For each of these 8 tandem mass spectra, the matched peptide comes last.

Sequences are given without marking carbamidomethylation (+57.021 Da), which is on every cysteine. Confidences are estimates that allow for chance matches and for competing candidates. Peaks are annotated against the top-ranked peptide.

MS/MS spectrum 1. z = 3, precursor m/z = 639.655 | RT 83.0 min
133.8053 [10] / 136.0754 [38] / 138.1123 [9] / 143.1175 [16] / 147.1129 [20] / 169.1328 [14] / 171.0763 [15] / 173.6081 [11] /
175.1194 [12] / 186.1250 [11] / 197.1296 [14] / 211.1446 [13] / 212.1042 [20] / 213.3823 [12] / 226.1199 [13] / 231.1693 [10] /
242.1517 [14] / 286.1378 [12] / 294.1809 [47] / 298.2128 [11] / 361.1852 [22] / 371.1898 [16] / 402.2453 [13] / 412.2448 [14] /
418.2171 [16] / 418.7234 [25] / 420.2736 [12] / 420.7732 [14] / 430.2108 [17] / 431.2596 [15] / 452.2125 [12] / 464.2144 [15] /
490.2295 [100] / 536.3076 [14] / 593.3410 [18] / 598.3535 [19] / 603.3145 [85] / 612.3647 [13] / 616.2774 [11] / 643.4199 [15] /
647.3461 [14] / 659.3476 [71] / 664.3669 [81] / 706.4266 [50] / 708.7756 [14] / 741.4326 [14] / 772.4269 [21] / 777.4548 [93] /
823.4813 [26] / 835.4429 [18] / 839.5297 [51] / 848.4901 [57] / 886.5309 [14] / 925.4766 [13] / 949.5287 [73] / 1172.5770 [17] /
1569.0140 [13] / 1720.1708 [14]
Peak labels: 147.1129 y(1) | 294.1809 y(2) | 371.1898 int(IQE) | 536.3076 y(4) | 647.3461 y(5)-17 | 664.3669 y(5) | 777.4548 y(6) | 848.4901 y(7) | 949.5287 y(8)
Candidates, best first:
1) [Carbamyl]-MSSTFIGNSTAIQELFK	high

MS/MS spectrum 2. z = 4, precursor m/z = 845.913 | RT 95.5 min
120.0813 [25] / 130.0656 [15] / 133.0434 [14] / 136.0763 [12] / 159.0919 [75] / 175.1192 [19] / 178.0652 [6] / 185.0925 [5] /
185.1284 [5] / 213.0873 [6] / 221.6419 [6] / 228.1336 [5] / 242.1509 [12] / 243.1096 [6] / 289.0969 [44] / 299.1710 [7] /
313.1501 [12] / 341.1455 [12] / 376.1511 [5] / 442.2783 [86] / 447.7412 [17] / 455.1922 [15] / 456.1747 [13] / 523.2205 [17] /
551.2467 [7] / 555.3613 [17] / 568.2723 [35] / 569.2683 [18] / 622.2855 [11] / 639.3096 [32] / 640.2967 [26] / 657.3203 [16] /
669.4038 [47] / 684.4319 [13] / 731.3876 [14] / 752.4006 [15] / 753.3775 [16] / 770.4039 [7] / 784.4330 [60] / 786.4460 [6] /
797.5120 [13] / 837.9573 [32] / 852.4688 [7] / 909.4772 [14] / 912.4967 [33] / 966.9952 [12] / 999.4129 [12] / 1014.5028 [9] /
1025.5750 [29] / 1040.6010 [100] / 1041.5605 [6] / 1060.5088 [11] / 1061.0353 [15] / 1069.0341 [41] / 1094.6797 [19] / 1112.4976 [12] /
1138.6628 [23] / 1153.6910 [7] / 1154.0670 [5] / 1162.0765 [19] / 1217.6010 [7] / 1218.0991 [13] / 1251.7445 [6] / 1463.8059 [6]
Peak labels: 120.0813 immonium F | 133.0434 immonium C(cam) | 159.0919 immonium W | 175.1192 y(1) | 185.1284 int(LA) | 213.0873 b(2)-18 | 221.6419 y(4)^2 | 228.1336 int(NL) | 242.1509 int(LQ) | 243.1096 int(GAN) | 289.0969 int(CQ) | 299.1710 int(ANL) | 341.1455 b(4)-18 | 442.2783 y(4) | 455.1922 b(5)-18 | 456.1747 b(5)-17 | 555.3613 y(5) | 568.2723 b(6)-18 | 639.3096 b(7)-18 | 640.2967 b(7)-17 | 657.3203 b(7) | 669.4038 y(6) | 752.4006 b(8)-18 | 753.3775 b(8)-17 | 770.4039 b(8) | 784.4330 y(7) | 909.4772 y(16)^2 | 912.4967 y(8) | 966.9952 y(17)^2 | 1025.5750 y(9) | 1069.0341 y(19)^2 | 1138.6628 y(10) | 1162.0765 y(20)^2 | 1217.6010 y(21)-17^2 | 1218.0991 y(21)-17^2 iso1 | 1251.7445 y(11)
Candidates, best first:
1) ETGANLAICQWGFDDEANHLLLQN[Deamidated]NLPAVR	high

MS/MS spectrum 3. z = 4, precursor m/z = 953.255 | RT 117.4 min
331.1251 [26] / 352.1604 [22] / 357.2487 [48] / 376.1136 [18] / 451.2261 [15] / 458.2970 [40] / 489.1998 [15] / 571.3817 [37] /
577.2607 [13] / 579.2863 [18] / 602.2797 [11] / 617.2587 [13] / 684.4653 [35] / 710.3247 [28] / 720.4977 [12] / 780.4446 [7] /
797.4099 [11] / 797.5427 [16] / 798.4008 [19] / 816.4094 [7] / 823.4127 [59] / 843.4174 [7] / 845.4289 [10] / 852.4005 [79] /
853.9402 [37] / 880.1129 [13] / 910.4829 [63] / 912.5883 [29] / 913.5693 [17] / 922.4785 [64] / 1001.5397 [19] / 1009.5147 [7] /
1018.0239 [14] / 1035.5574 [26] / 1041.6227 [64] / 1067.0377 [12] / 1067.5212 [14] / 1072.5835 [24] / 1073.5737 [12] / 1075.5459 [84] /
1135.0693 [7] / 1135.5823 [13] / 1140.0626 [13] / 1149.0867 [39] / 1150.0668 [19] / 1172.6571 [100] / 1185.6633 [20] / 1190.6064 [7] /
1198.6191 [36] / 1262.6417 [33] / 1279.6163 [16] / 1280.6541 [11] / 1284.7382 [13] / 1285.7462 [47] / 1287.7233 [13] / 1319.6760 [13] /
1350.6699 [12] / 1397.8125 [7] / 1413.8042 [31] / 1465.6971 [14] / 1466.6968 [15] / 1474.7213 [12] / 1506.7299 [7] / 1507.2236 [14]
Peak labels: 331.1251 int(SQD) | 352.1604 b(3) | 357.2487 y(3) | 376.1136 int(MED) | 451.2261 b(4) | 458.2970 y(4) | 489.1998 int(IMED) | 571.3817 y(5) | 579.2863 b(5) | 684.4653 y(6) | 710.3247 b(6) | 797.4099 b(14)^2 | 797.5427 y(7) | 823.4127 b(7) | 845.4289 b(15)-17^2 | 853.9402 b(15)^2 | 910.4829 b(16)^2 | 912.5883 y(8) | 922.4785 b(8) | 1009.5147 b(18)-17^2 | 1018.0239 b(18)^2 | 1035.5574 b(9) | 1041.6227 y(9) | 1067.0377 b(19)-17^2 | 1075.5459 b(19)^2 | 1140.0626 b(20)-18^2 | 1149.0867 b(20)^2 | 1172.6571 y(10) | 1198.6191 b(21)^2 | 1262.6417 b(22)^2 | 1279.6163 b(11) | 1285.7462 y(11) | 1350.6699 b(12) | 1413.8042 y(12) | 1465.6971 b(13) | 1466.6968 b(13) iso1 | 1506.7299 b(26)^2 | 1507.2236 b(26)^2 iso1
Candidates, best first:
1) VDHVQMIVLDEADKLLSQDFVQIMEDIILTLPK with an M+1 precursor	high

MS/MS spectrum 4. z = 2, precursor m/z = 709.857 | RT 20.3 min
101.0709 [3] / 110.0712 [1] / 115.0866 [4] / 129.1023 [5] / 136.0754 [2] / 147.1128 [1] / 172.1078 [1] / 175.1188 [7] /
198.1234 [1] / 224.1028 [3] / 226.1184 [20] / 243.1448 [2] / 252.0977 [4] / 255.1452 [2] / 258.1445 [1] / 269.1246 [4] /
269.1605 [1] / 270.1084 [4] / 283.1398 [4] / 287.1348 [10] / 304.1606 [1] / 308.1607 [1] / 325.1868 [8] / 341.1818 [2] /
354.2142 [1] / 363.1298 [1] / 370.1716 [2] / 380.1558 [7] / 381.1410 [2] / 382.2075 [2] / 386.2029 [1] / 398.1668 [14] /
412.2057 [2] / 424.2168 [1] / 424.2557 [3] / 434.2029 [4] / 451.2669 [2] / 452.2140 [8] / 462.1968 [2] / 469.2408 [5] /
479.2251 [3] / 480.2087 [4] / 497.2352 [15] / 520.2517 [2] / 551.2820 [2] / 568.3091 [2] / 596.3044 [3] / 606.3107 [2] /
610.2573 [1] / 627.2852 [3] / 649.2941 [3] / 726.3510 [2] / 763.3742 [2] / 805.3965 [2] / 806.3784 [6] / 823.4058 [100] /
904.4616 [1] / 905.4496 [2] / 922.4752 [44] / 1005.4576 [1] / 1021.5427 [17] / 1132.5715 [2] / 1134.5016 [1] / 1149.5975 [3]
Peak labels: 101.0709 immonium Q | 110.0712 immonium H | 175.1188 y(1) | 198.1234 int(PQ-28) | 226.1184 int(PQ) | 252.0977 b(3)-18 | 270.1084 b(3) | 283.1398 int(GPQ) | 287.1348 y(2)-17 | 304.1606 y(2) | 325.1868 int(PQV) | 370.1716 a(4) | 380.1558 b(4)-18 | 381.1410 b(4)-17 | 382.2075 int(GPQV) | 398.1668 b(4) | 412.2057 y(7)^2 | 424.2557 int(PQVV) | 469.2408 a(5) | 479.2251 b(5)-18 | 480.2087 b(5)-17 | 497.2352 b(5) | 520.2517 int(PVEGH) | 568.3091 a(6) | 596.3044 b(6) | 610.2573 y(5)-17 | 627.2852 y(5) | 649.2941 int(PVEGHE) | 726.3510 y(6) | 805.3965 y(7)-18 | 806.3784 y(7)-17 | 823.4058 y(7) | 904.4616 y(8)-18 | 905.4496 y(8)-17 | 922.4752 y(8) | 1021.5427 y(9) | 1132.5715 y(10)-17 | 1149.5975 y(10)
Candidates, best first:
1) DGPQVVPVEGHER	very high

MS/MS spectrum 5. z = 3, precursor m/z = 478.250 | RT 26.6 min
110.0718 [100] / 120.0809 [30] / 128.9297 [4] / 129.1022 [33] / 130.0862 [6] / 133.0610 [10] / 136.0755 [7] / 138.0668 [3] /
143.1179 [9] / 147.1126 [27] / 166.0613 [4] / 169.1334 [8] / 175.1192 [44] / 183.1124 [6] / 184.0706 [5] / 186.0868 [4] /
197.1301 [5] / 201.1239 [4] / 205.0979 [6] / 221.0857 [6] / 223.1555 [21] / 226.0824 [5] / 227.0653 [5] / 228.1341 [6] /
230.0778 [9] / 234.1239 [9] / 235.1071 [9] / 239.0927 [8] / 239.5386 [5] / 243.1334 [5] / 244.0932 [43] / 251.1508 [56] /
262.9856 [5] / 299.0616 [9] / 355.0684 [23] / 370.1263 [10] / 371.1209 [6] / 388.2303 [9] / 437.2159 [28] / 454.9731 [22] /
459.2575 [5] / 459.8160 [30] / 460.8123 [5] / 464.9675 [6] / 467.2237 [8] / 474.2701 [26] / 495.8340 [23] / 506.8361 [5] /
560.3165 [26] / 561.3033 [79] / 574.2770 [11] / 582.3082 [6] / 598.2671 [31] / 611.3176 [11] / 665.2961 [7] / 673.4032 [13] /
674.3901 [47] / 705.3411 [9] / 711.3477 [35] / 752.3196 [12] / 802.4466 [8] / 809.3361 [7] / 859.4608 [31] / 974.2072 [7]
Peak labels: 110.0718 immonium H | 175.1192 y(1) | 183.1124 int(LS-18) | 186.0868 int(GQ) | 201.1239 int(LS) | 223.1555 a(2) | 243.1334 int(IQ[Deamidated]) | 251.1508 b(2) | 437.2159 b(4) | 474.2701 y(4) | 561.3033 y(5) | 574.2770 b(5) | 674.3901 y(6) | 802.4466 y(7) | 859.4608 y(8)
Candidates, best first:
1) HLADHGQLSGIQ[Deamidated]R	very high

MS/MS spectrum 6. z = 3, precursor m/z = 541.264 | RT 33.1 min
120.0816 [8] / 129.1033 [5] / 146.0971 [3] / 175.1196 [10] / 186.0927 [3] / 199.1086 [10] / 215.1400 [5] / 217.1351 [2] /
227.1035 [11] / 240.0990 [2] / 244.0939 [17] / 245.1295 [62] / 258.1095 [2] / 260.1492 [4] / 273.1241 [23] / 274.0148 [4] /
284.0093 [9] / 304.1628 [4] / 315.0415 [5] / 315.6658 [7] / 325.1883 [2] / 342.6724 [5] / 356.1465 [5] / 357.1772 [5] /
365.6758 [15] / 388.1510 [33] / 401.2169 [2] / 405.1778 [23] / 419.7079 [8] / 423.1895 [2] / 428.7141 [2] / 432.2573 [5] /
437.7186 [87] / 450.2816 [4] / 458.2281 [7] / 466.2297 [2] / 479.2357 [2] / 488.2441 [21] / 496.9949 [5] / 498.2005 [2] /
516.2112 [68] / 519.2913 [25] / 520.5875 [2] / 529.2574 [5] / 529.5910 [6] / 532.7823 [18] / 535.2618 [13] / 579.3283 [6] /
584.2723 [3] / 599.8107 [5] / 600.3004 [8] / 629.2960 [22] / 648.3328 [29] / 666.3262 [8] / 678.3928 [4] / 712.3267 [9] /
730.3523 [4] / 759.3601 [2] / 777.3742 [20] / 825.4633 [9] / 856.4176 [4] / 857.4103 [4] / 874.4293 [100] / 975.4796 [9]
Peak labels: 120.0816 immonium F | 175.1196 y(1) | 199.1086 int(TP) | 215.1400 int(LT) | 227.1035 int(PE) | 244.0939 int(DQ) | 260.1492 y(4)^2 | 273.1241 b(2)-18 | 304.1628 y(2) | 315.6658 y(5)-18^2 | 356.1465 int(PEE) | 357.1772 int(DQL) | 388.1510 b(3)-18 | 428.7141 y(7)-18^2 | 432.2573 y(3) | 437.7186 y(7)^2 | 458.2281 int(DQLT) | 479.2357 y(8)-18^2 | 488.2441 y(8)^2 | 516.2112 b(4)-18 | 519.2913 y(4) | 535.2618 precursor-18^3 | 599.8107 y(10)-18^2 | 600.3004 y(10)-17^2 | 629.2960 b(5)-18 | 648.3328 y(5) | 666.3262 y(11)^2 | 759.3601 y(6)-18 | 777.3742 y(6) | 856.4176 y(7)-18 | 857.4103 y(7)-17 | 874.4293 y(7) | 975.4796 y(8)
Candidates, best first:
1) [Acetyl]-TFDQLTPEESKER	very high

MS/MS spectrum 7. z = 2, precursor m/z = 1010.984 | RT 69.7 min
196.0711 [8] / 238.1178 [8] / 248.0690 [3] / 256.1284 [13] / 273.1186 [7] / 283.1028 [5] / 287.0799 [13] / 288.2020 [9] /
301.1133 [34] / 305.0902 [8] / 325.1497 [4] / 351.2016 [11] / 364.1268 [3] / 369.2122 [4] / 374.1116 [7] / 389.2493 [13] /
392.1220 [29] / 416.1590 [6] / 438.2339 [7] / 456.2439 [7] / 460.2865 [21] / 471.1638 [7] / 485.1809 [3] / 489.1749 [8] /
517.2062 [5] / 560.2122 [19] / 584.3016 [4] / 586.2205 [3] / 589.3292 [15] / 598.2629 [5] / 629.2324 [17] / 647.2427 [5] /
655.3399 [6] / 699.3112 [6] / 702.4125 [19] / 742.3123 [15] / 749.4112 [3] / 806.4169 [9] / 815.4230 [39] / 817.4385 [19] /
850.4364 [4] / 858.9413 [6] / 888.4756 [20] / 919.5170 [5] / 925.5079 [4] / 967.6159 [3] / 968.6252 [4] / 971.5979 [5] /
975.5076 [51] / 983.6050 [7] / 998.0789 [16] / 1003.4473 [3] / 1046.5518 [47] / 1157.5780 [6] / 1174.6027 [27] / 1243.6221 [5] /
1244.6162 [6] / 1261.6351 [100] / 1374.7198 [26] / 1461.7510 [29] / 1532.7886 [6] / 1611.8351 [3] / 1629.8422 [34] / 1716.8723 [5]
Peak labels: 238.1178 int(SPA-18) | 248.0690 int(CS) | 256.1284 int(SPA) | 287.0799 b(2)-18 | 288.2020 y(2) | 305.0902 b(2) | 364.1268 a(3) | 369.2122 int(PASL) | 374.1116 b(3)-18 | 389.2493 y(3) | 392.1220 b(3) | 416.1590 int(CSPA) | 456.2439 int(PASLS) | 460.2865 y(4) | 471.1638 b(4)-18 | 489.1749 b(4) | 560.2122 b(5) | 584.3016 int(PASLSQ) | 589.3292 y(5) | 629.2324 b(6)-18 | 647.2427 b(6) | 702.4125 y(6) | 742.3123 b(7)-18 | 806.4169 y(16)-18^2 | 815.4230 y(16)^2 | 817.4385 y(7) | 858.9413 y(17)^2 | 888.4756 y(8) | 975.5076 y(9) | 1046.5518 y(10) | 1157.5780 y(11)-17 | 1174.6027 y(11) | 1243.6221 y(12)-18 | 1244.6162 y(12)-17 | 1261.6351 y(12) | 1374.7198 y(13) | 1461.7510 y(14) | 1532.7886 y(15) | 1611.8351 y(16)-18 | 1629.8422 y(16) | 1716.8723 y(17)
Candidates, best first:
1) [Carbamyl]-TCSPASLSQASADLEATLR	very high

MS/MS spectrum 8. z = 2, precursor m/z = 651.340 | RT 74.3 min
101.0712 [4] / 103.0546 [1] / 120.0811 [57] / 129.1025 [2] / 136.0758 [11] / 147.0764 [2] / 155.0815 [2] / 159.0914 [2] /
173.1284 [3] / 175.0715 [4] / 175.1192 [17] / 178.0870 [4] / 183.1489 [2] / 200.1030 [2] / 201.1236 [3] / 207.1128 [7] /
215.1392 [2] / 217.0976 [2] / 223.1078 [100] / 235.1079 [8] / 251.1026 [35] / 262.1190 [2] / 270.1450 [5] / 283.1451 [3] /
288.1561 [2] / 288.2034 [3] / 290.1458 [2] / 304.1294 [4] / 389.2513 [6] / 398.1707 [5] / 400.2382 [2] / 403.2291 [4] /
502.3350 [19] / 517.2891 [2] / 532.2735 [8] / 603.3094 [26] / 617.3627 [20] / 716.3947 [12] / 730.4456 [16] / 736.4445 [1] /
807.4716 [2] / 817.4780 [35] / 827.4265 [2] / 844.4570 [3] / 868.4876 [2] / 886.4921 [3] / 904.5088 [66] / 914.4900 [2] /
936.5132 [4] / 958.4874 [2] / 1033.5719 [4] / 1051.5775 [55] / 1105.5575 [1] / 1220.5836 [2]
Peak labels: 120.0811 immonium F | 136.0758 immonium Y | 147.0764 int(SS-28) | 173.1284 int(SL-28) | 175.0715 int(SS) | 175.1192 y(1) | 201.1236 int(SL) | 207.1128 int(FS-28) | 215.1392 int(LT) | 217.0976 int(FS-18) | 223.1078 a(2) | 235.1079 int(FS) | 251.1026 b(2) | 270.1450 int(SSL-18) | 288.1561 int(SSL) | 288.2034 y(2) | 389.2513 y(3) | 398.1707 b(3) | 400.2382 y(7)-18^2 | 502.3350 y(4) | 517.2891 y(9)-18^2 | 617.3627 y(5) | 730.4456 y(6) | 817.4780 y(7) | 886.4921 y(8)-18 | 904.5088 y(8) | 1033.5719 y(9)-18 | 1051.5775 y(9)
Candidates, best first:
1) SYFSSLN[Deamidated]LTIR	very high

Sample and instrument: The sample originates from Homo sapiens. Protease used: trypsin. The technique used to fragment the peptides was HCD.